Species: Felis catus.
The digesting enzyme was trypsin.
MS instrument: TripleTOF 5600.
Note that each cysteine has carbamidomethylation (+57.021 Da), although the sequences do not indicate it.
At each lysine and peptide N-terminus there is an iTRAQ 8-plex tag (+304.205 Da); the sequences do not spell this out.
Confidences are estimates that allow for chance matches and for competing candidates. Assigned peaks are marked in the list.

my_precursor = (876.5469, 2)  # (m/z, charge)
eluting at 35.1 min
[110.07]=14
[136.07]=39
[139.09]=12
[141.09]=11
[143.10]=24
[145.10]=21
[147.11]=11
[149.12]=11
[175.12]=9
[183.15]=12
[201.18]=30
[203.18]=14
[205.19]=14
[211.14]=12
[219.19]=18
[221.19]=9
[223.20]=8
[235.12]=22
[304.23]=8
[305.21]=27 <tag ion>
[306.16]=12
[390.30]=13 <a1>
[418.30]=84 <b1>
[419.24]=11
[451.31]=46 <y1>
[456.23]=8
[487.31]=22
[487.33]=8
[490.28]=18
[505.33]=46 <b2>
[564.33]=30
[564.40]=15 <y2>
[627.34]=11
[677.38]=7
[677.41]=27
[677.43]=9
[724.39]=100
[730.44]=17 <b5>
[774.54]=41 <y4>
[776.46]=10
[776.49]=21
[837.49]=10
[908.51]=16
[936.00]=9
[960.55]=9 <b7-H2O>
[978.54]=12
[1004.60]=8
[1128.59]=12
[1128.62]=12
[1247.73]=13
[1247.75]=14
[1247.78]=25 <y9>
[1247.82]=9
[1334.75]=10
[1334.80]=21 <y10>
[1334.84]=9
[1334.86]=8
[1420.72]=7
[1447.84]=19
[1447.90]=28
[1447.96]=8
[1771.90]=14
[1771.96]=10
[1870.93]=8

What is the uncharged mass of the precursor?
By the relation M = (m/z − 1.00728) × 2, M is 1751.079 Da.

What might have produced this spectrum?
ISPGAFTPLLK [0.99]
Looks chimeric with: TTGIVLDSGDGVTHNVPIYEGYALPHAIMR, charge 4, m/z 875.96; its peaks: 175.12 = y1, 306.16 = y2, 419.24 = y3, 490.28 = y4, 564.33 = b3, 627.34 = y5, 677.41 = b4, 724.39 = y6, 908.51 = y8, 1128.59 = y10, 1771.90 = b15